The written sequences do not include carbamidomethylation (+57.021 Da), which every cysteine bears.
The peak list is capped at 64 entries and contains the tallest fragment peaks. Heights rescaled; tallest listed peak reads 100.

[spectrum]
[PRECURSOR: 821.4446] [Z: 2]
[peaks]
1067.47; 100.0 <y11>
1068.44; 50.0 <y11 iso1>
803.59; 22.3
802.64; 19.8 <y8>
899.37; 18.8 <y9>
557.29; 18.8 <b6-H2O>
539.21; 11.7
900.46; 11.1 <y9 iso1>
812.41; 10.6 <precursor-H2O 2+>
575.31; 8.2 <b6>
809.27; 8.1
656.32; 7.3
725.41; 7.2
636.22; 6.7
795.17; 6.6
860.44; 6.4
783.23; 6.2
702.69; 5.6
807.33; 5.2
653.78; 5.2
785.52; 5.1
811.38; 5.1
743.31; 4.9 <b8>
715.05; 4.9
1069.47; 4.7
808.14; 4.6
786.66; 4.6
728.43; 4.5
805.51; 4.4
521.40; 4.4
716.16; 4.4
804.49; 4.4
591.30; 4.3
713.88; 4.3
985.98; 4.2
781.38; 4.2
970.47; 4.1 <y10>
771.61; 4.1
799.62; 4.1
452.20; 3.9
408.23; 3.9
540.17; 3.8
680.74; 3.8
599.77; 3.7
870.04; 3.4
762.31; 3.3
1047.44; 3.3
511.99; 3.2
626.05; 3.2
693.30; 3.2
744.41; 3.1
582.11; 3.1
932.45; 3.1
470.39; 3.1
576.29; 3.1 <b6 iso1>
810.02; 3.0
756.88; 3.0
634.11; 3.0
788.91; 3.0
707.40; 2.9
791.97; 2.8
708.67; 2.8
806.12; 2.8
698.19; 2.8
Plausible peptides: {"SSLSSLPAPSPGTATLR": "90%"}
PTMs: none; Chemical formula: C70H120N20O25; Error: +0.8 ppm; Intensity explained: 50%; Cleavages seen: 4 of 16; Observed mass: 1640.875 Da

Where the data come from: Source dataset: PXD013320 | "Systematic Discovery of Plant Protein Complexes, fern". The sample analysed here came from Ceratopteris richardii. Conditions of this sample: run type: fraction series; material: frond extract; extract: native extract, size exclusion chromatography. Proteins were cut into peptides with trypsin. Instrument: Orbitrap Fusion. Fragment masses are of low resolution, good to about 0.5 m/z.